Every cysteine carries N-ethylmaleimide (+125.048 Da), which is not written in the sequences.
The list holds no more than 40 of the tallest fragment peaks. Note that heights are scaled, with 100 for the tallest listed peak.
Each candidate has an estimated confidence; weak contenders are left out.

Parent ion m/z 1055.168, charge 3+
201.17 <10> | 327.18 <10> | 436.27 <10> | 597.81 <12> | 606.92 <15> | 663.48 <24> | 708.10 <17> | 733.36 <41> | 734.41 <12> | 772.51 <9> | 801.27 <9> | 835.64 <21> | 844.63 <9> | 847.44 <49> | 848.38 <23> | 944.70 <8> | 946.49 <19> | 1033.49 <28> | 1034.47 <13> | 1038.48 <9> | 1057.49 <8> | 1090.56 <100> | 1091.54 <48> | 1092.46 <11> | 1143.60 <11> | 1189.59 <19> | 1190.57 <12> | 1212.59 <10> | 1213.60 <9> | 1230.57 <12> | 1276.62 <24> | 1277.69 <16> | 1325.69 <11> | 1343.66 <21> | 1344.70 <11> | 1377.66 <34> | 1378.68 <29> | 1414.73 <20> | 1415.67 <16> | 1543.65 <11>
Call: unassigned

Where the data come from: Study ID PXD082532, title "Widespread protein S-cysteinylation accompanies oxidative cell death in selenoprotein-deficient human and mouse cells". The study covers Homo sapiens and Mus musculus. The sample: extract: in-gel tryptic digest. Protease: trypsin. MS instrument: Orbitrap Fusion Lumos | fragmentation: HCD. Fragment tolerance: 0.5 m/z.